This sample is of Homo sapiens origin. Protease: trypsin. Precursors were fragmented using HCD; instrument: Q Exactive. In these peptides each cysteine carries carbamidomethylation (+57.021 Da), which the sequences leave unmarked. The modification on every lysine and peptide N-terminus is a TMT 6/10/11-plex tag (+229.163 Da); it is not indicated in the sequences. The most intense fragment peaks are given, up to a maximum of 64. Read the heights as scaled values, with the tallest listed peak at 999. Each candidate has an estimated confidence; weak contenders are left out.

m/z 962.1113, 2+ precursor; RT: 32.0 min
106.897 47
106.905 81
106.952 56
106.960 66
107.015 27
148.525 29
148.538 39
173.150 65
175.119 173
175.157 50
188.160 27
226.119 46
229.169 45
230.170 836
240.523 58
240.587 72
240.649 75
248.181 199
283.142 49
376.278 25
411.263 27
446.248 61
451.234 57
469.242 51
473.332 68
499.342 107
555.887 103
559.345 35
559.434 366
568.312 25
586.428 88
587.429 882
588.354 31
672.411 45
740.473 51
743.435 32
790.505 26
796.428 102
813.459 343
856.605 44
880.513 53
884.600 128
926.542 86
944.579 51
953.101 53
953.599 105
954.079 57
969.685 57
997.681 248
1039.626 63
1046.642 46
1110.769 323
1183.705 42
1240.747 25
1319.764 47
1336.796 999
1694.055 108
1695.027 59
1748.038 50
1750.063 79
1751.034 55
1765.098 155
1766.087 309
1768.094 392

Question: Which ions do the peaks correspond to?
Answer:
- 175.119: y1
- 813.459: y8
- 926.542: y9
- 1039.626: y10
- 1336.796: y13
- 587.429: b1
- 884.600: b4
- 997.681: b5
- 1110.769: b6
- 740.473: b10 2+
- 796.428: y8-NH3
- 1319.764: y13-NH3
- 559.434: a1
- 856.605: a4
- 969.685: a5
- 953.101: p-H2O 2+
- 953.599: p-NH3 2+
- 226.119: int(PQ)
- 283.142: int(PQG)
- 411.263: int(PSLL)
- 469.242: int(PQGSV)
- 568.312: int(PQGSVV)
- 230.170: intact tag

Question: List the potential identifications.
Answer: KPSLLIPQGSVVAR
Match probability: 99%
Close rivals: none

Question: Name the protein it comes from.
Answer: Leukocyte immunoglobulin-like receptor subfamily B member 5 (LILRB5, O75023), residues 223 to 236.

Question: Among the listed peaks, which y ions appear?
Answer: y1, y8, y9, y10 and y13.

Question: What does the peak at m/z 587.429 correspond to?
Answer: That's b1 at m/z 587.429, in other words the first residue (K), charge 1+.